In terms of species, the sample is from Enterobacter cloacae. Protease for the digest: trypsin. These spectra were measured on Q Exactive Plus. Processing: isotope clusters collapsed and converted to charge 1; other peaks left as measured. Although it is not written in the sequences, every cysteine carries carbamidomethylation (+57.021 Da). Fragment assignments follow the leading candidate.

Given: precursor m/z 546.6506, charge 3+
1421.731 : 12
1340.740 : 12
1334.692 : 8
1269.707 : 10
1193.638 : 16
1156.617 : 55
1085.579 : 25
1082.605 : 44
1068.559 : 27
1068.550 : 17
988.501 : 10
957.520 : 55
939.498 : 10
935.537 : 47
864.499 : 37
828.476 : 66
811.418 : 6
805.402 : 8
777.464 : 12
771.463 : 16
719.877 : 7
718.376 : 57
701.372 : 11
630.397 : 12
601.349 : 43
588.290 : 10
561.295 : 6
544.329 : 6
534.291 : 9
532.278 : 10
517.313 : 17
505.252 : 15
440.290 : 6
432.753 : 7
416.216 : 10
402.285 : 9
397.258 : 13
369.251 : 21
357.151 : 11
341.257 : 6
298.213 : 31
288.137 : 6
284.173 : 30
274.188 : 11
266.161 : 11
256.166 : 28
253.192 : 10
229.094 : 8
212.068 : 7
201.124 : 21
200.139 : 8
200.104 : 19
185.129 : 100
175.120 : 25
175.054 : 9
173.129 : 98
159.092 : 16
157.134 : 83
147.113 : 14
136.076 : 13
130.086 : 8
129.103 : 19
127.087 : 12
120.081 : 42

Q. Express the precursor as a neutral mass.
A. 1636.930 Da = 3 × (m/z − 1.00728).

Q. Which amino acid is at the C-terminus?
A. That is lysine (K).

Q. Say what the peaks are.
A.
120.081  immonium F
129.103  y1-H2O
130.086  y1-NH3
147.113  y1
157.134  a2
185.129  b2
200.104  int. AQ
256.166  int. AIA
266.161  y2-H2O
284.173  y2
298.213  b3
341.257  a4
369.251  b4
397.258  y3
534.291  y10-H2O^2+
544.329  y4
601.349  y5
771.463  y7
828.476  y8
957.520  y9
1068.550  y10-NH3
1085.579  y10
1156.617  y11
1269.707  y12
1340.740  y13

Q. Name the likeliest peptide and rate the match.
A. LAIALAQEGGIGFIHK (high)

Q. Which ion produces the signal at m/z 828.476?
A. m/z 828.476 is y8: the last 8 residues (GGIGFIHK), charge 1+.